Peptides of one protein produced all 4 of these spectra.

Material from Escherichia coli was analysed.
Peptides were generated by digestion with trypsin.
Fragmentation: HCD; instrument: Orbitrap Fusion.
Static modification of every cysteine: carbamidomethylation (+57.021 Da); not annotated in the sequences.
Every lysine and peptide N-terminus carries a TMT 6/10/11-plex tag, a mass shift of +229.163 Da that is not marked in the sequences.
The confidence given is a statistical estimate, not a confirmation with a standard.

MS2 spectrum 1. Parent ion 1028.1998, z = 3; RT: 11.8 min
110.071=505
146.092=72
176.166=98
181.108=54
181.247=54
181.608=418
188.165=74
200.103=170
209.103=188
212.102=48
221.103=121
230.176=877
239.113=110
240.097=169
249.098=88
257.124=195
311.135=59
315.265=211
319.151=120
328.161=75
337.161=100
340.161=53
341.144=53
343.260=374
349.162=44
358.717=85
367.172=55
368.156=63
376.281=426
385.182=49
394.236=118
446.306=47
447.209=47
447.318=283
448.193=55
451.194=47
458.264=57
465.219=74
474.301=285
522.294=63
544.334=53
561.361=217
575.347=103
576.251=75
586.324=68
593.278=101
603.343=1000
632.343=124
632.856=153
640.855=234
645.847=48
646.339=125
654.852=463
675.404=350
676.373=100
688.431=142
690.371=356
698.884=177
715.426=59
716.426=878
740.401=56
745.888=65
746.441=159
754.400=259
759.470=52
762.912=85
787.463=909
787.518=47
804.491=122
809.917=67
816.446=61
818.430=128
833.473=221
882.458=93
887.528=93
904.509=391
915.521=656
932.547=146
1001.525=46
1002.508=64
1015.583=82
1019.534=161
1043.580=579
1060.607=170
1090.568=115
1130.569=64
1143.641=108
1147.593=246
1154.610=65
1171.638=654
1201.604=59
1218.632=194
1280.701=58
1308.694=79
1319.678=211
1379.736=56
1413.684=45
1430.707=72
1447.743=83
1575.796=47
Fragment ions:
110.07  imm H
181.11  int HA-CO
200.10  int AQ
209.10  int HA
257.12  int QQ
315.27  a1
328.16  int AQQ
337.16  int QHA
343.26  b1
376.28  y1
385.18  int QQQ
446.31  a2
447.32  y2
465.22  int QQHA
474.30  b2
544.33  y3-NH3
561.36  y3
575.35  a3
603.34  b3
645.85  b9-H2O^2
646.34  b9-NH3^2
654.85  b9^2
675.40  y4
688.43  a4
690.37  b10^2
716.43  b4
745.89  b11-NH3^2
746.44  y5
754.40  b11^2
759.47  a5
787.46  b5
809.92  b12-NH3^2
816.45  y6-NH3
818.43  b12^2
833.47  y6
882.46  b13^2
887.53  a6
904.51  y7
915.52  b6
1001.53  y8-H2O
1002.51  y8-NH3
1015.58  a7
1019.53  y8
1043.58  b7
1090.57  y9
1130.57  y10-NH3
1143.64  a8
1147.59  y10
1154.61  b8-NH3
1171.64  b8
1201.60  y11-NH3
1218.63  y11
1280.70  a9
1308.69  b9
1319.68  y12
1379.74  b10
1430.71  y13-NH3
1447.74  y13
1575.80  y14
Possible sequences:
#1 LMEIAQQQHAQQQTAGADASANNAK, 0.99

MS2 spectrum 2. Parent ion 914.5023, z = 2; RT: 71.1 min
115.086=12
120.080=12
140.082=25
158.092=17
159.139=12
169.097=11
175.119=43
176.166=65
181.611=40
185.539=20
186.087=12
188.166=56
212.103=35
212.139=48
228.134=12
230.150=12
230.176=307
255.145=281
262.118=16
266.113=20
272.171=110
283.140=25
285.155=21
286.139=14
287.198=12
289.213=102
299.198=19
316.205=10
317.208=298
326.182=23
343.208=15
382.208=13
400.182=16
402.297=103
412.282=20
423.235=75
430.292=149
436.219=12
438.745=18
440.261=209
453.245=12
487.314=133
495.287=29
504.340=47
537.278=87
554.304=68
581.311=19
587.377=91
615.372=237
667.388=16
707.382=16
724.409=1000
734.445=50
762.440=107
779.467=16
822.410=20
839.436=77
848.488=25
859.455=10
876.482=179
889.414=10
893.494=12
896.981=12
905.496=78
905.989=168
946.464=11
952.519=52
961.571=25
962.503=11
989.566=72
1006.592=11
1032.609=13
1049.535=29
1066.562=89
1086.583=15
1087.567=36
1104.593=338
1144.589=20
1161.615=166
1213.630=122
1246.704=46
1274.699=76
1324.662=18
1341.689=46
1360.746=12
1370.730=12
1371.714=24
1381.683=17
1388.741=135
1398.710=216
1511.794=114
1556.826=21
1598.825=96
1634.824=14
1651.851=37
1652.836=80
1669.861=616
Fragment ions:
120.08  imm F
158.09  y1-NH3
169.10  int PA
175.12  y1
186.09  int GQ
212.10  int NP
228.13  int NL
255.15  y2-NH3
262.12  int FN
272.17  y2
283.14  int NPA
285.16  int GIN
286.14  int LDG
326.18  y3-NH3
343.21  y3
382.21  int GINP
400.18  int NLDG
423.24  y4-NH3
440.26  y4
537.28  y5-NH3
554.30  y5
615.37  b4
667.39  y6
707.38  y7-NH3
724.41  y7
762.44  b5
822.41  y8-NH3
839.44  y8
859.46  b6-NH3
876.48  b6
905.50  p-H2O^2
905.99  p-NH3^2
952.52  y9
961.57  a7
989.57  b7
1049.54  y10-NH3
1066.56  y10
1086.58  b8-H2O
1087.57  b8-NH3
1104.59  b8
1144.59  b9-NH3
1161.62  b9
1213.63  y11
1246.70  a10
1274.70  b10
1324.66  y12-NH3
1341.69  y12
1360.75  a11
1370.73  b11-H2O
1371.71  b11-NH3
1381.68  y13-NH3
1388.74  b11
1398.71  y13
1511.79  y14
1556.83  b13
Possible sequences:
#1 SLGQFNLDGINPAPR, 0.99

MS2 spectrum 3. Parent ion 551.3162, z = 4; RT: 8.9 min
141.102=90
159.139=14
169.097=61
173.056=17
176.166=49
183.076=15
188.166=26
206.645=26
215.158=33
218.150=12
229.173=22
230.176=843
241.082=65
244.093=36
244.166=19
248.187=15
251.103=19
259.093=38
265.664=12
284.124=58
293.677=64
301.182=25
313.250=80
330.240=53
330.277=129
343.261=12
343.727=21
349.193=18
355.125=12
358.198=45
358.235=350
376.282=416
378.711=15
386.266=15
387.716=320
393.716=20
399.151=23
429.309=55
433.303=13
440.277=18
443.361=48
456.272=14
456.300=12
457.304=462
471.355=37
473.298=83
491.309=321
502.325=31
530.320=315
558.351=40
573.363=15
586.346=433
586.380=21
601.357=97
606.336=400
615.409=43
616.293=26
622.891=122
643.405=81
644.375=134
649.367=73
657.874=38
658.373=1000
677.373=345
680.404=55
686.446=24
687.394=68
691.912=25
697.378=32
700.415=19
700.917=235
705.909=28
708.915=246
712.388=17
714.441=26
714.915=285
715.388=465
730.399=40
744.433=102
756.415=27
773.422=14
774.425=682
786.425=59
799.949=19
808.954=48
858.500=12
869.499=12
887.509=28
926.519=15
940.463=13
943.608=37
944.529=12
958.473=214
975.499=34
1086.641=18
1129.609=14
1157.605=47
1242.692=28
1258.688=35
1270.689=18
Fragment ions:
141.10  int PA-CO
169.10  int PA
173.06  int GD
241.08  int EE-H2O
244.09  int AGD
259.09  int EE
284.12  int PAD
330.24  a1
358.24  b1
376.28  y1
378.71  y5-H2O^2
387.72  y5^2
429.31  a2
440.28  b2-NH3
443.36  int KL-CO
457.30  b2
471.36  int KL
473.30  y2-H2O
491.31  y2
530.32  int GDK
558.35  a3
586.35  b3
586.38  int DKL
601.36  int AGDK
606.34  y3
622.89  y7^2
643.41  int GDKL
649.37  b8-H2O^2
658.37  b8^2
677.37  y4
680.40  y8^2
687.39  a4
697.38  b4-H2O
705.91  b9-H2O^2
708.92  y9^2
714.92  b9^2
715.39  b4
744.43  y10^2
756.42  y5-H2O
774.43  y5
786.43  b5
799.95  y11-H2O^2
808.95  y11^2
869.50  y6-H2O
887.51  y6
940.46  b7-H2O
958.47  b7
Possible sequences:
#1 QVEEAGDKLPADDK, 0.99

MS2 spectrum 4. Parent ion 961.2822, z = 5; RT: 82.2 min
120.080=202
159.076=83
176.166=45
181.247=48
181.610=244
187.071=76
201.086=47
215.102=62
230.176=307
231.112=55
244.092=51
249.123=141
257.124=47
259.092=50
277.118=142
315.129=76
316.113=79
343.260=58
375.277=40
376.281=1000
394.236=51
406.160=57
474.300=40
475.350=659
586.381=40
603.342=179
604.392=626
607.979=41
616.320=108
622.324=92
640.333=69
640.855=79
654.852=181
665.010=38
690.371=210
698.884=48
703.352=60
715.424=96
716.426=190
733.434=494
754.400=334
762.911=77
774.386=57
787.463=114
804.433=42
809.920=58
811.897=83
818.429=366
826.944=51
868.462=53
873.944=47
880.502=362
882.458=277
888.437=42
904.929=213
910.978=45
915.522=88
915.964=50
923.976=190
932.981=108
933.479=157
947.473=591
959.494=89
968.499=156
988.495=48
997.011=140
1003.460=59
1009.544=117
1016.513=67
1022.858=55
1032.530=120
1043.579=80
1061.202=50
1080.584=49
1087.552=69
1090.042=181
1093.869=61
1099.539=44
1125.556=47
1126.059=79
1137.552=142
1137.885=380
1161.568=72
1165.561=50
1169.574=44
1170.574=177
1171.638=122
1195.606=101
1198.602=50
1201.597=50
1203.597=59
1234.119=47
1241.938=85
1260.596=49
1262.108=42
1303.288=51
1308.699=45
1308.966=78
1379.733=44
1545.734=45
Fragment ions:
120.08  imm F
159.08  int AS
187.07  int AD
201.09  int AE
215.10  int DV
244.09  int GAD
249.12  int EF-CO
257.12  int QQ
259.09  int EE
277.12  int EF
315.13  int AGAD
316.11  int DAE
343.26  b1
376.28  y1
406.16  int EFE
474.30  b2
475.35  y2
586.38  y3-H2O
603.34  b3
604.39  y3
654.85  b9^2
690.37  b10^2
703.35  int KDDD
715.42  y4-H2O
716.43  b4
733.43  y4
754.40  b11^2
787.46  b5
809.92  b12-NH3^2
818.43  b12^2
873.94  b13-NH3^2
880.50  y5
882.46  b13^2
915.52  b6
923.98  b14-H2O^2
932.98  b14^2
933.48  b14^2 isotope
959.49  b15-H2O^2
968.50  b15^2
988.50  b16-NH3^2
997.01  b16^2
1009.54  y6
1032.53  b17^2
1043.58  b7
1080.58  y7
1090.04  b18^2
1125.56  b19^2
1126.06  b19^2 isotope
1165.56  y29^3
1171.64  b8
1195.61  y8
1308.70  b9
1379.73  b10
Possible sequences:
#1 LMEIAQQQHAQQQTAGADASANNAKDDDVVDAEFEEVK, 0.99

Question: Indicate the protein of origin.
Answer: Chaperone protein DnaK (dnaK, P0A6Z0).

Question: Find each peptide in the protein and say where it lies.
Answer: SLGQFNLDGINPAPR (453-467), QVEEAGDKLPADDK (549-562), LMEIAQQQHAQQQTAGADASANNAK (598-622), LMEIAQQQHAQQQTAGADASANNAKDDDVVDAEFEEVK (598-635).

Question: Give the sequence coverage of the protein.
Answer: In residues: 67 of 638, or 11%.